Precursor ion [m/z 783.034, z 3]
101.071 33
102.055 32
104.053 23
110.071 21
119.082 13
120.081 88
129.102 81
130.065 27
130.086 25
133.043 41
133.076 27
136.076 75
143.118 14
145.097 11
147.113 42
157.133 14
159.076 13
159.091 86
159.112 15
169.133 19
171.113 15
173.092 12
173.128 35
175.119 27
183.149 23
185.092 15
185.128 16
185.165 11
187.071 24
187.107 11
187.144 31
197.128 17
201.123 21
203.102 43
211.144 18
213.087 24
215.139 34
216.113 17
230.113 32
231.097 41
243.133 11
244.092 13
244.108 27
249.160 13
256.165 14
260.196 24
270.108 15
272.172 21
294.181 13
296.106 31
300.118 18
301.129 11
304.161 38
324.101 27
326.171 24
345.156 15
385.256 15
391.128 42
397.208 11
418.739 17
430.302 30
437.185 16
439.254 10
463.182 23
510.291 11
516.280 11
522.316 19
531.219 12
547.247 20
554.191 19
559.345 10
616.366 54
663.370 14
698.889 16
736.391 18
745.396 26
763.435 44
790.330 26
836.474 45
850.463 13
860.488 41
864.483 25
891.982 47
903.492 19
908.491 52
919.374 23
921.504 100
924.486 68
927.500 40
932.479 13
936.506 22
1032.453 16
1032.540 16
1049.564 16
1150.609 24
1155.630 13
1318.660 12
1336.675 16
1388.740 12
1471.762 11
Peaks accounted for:
- 921.504: y9
- 120.081: Imm-F
- 159.091: Imm-W
- 129.102: y1-H2O
- 136.076: Imm-Y
- 616.366: y6
- 763.435: y7
- 203.102: a2
- 147.113: y1
- 391.128: b3
- 231.097: b2
- 133.043: Imm-C(cam)
- 101.071: Imm-Q
- 102.055: Imm-E
- 187.144: y3++
- 430.302: y4
- 864.483: y8
- 130.086: y1-NH3
- 213.087: b2-H2O
- 1150.609: y11
- 260.196: y2
- 903.492: y9-H2O
- 554.191: b4
- 1049.564: y10
- 437.185: int(C(+57.02)YI)
- 1032.540: y10-NH3
- 1336.675: y13
- 345.156: int(TGW)
- 244.092: int(GEG)
- 1318.660: y13-H2O
- 516.280: y10-H2O++
- 301.129: int(GWG)
- 559.345: y5
Suggested sequence: TEC(+57.02)YITGWGETQGTFGEGLLK
Confidence: secure
PTMs: carbamidomethylation on C3; Formula: C104H155N25O35S; Calculated monoisotopic mass: 2346.0838 Da; Order not shown by the fragments: T1-E2, I5-W8, G9-E10

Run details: Proteins were proteolysed with trypsin. Data acquired on Q Exactive HF-X.